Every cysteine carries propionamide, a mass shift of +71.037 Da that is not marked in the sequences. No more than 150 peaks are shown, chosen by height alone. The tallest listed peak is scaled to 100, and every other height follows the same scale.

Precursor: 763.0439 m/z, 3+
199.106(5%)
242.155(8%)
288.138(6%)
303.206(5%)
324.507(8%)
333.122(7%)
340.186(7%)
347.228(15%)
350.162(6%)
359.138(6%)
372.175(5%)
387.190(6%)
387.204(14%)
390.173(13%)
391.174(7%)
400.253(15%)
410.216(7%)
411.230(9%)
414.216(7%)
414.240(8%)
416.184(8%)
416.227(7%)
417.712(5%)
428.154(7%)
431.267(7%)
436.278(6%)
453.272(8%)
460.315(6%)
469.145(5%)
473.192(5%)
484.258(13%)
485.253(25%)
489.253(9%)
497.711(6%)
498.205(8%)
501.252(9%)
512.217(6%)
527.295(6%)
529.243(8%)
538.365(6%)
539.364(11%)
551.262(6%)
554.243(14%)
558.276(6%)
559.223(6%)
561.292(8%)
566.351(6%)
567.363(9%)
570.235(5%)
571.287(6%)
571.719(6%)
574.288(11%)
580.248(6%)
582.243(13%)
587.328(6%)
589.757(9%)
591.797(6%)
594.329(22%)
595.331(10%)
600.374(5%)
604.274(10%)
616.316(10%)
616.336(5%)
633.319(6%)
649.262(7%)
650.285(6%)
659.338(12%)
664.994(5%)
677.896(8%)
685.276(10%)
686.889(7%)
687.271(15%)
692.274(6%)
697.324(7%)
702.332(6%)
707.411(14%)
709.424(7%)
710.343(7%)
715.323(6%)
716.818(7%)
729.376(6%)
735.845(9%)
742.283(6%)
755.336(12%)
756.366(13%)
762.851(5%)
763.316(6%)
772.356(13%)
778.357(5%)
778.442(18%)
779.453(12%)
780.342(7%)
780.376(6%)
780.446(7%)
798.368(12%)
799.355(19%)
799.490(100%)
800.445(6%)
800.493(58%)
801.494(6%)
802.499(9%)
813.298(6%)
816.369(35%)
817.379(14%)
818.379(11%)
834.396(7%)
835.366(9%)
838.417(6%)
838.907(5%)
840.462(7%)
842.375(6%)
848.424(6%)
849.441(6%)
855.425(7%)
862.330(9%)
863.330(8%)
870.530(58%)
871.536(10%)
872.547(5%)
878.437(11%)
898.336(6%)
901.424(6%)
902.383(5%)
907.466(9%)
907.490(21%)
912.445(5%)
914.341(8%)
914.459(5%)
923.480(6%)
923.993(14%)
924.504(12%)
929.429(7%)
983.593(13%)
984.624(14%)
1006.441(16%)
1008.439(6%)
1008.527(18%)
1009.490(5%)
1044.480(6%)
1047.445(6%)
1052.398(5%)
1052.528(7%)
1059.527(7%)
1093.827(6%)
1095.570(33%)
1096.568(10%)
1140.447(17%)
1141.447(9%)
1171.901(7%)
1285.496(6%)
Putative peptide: CVLNWFGDWSTEALYQVGK (high)
Calculated mass: 2286.0779 Da | Precursor mass error: +13.9 ppm | Explained intensity: 14% | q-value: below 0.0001 | Protein: Cytoplasmic dynein 1 heavy chain 1 (DYNC1H1, Q14204) | Protein positions: 3089-3107 | Taxon: Homo sapiens | Residues the ladder does not order: C1-L3, W5-F6, G7-D8, V17-K19
Annotated peaks: y10 (1095.570), y5 (594.329), y8 (907.490), y7 (778.442), y9 (1008.527), b8 (1006.441), b3 (387.204), y6 (707.411), y10 isotope (1096.568), y5 isotope (595.331), b4 (501.252), y4-NH3 (414.240), y4 (431.267), b6 (834.396), y3 (303.206)

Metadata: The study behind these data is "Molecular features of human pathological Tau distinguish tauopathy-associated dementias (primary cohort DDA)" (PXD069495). The biological material was derived from Homo sapiens. Sample conditions: material: cerebral cortex; clinical group: Alzheimer disease; extract: sarkosyl-insoluble fraction. Proteins were digested with trypsin. The instrument in this experiment was timsTOF Pro.